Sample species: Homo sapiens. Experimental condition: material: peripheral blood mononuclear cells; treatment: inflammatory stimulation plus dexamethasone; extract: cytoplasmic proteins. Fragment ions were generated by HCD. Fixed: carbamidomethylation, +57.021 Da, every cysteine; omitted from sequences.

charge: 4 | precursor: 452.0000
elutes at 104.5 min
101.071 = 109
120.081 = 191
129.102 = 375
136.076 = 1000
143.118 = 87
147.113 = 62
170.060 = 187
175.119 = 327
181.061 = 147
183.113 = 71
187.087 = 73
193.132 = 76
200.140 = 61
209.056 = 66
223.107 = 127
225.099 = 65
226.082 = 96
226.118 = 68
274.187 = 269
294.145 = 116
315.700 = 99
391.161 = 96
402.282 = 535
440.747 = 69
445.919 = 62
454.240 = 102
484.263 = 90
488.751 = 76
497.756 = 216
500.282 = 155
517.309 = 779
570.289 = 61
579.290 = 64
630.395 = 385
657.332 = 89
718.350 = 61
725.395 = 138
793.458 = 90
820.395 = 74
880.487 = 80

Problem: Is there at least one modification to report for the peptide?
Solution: Nope.

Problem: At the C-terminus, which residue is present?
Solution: Arginine [R].

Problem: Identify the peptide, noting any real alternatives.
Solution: QNLNDRLASYLDKVR [90%]

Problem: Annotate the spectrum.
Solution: 175.119 = y1, 274.187 = y2, 402.282 = y3, 517.309 = y4, 630.395 = y5, 315.700 = y5^2, 793.458 = y6, 880.487 = y7, 440.747 = y7^2, 445.919 = y11^3, 725.395 = y12^2, 193.132 = y3-17^2, 500.282 = y4-17, 225.099 = b2-18, 226.082 = b2-17, 454.240 = b8-18^2, 497.756 = b9-18^2, 579.290 = b10-18^2, 101.071 = a1, 136.076 = imm Y

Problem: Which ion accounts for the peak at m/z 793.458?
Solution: The annotation at m/z 793.458 is y6, which stands for the last 6 residues (YLDKVR), charge 1+.

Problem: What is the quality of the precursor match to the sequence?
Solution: Calculation gives m/z 451.9971, hence an error of +6.5 ppm.